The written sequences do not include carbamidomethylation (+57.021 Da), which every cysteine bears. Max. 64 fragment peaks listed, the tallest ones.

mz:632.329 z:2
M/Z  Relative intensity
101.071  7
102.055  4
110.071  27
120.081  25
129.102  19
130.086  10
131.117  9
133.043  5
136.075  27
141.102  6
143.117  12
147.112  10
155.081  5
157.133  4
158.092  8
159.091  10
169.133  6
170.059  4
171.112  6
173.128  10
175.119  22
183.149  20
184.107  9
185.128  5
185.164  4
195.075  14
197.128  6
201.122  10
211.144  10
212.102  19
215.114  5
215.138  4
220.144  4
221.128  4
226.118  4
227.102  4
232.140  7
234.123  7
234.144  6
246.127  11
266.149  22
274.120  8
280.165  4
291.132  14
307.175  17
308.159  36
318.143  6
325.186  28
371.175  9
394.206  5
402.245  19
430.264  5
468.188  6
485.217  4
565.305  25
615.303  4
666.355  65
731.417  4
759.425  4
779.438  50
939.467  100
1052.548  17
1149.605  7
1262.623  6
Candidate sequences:
- NPLCITYGLGR (0.99)
Calculated mass: 1262.6441 Da
Explained intensity: 68%
Bonds covered: 9 of 10
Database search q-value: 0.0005
Stretches of unproven order: G8-L9
Matched peaks: imm C(cam) (133.043), imm Y (136.075), int. GL-CO (143.117), y(1)-NH3 (158.092), int. GL (171.112), y(1) (175.119), int. PL-CO (183.149), a(2) (184.107), b(2)-NH3 (195.075), int. IT-H2O (197.128), int. PL (211.144), b(2) (212.102), y(2)-NH3 (215.114), int. IT (215.138), y(2) (232.140), int. LC-CO (246.127), int. LC (274.120), b(3)-H2O (307.175), b(3)-NH3 (308.159), b(3) (325.186), int. PLC (371.175), y(4) (402.245), b(4)-NH3 (468.188), b(4) (485.217), y(5) (565.305), y(6) (666.355), y(7) (779.438), y(8) (939.467), y(9) (1052.548), y(10) (1149.605)

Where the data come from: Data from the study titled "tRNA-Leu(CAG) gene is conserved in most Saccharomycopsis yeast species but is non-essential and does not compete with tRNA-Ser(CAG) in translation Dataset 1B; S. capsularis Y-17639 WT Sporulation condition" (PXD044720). The sample comes from Saccharomycopsis capsularis. Experimental condition: strain: Y-17639; genotype: wild type; material: cells; medium: YM agar; time: 24 days; condition: sporulation. Cleavage enzyme: trypsin. Instrument: Q Exactive. Fragments with a clear isotope pattern were recalculated as singly charged ions.